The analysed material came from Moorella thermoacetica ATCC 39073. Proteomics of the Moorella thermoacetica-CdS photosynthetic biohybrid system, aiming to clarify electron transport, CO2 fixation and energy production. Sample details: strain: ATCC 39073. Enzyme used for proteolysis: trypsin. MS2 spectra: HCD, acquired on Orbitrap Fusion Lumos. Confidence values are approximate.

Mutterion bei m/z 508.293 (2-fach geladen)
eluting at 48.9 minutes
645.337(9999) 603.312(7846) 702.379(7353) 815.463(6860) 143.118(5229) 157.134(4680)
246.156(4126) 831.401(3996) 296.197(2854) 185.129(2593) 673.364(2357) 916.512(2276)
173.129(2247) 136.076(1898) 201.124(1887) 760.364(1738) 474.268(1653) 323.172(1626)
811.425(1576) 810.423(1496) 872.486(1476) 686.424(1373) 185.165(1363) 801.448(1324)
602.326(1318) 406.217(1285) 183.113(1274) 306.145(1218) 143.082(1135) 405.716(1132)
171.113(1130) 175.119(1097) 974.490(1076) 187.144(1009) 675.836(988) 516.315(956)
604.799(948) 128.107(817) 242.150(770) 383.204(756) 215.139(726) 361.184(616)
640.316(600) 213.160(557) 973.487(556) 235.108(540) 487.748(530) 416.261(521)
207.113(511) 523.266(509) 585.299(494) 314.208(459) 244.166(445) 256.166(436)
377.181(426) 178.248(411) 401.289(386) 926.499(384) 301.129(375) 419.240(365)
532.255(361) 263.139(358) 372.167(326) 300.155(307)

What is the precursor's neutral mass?
1014.571 Da, obtained as 2 × (m/z − 1.00728).

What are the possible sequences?
VTLVEIDAR, secure, 98%

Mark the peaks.
173.129  a2
175.119  y1
183.113  b2-H2O
201.124  b2
246.156  y2
296.197  b3-H2O
300.155  int IDA
314.208  b3
361.184  y3
474.268  y4
585.299  y5-H2O
603.312  y5
702.379  y6
815.463  y7
916.512  y8
Further peaks fit a co-eluting peptide: GIAAYAYHAGELGAR (3+), giving b2 171.113, b3 242.150, y4 416.261, y6 602.326, y7 673.364, y8 810.423, y9 973.487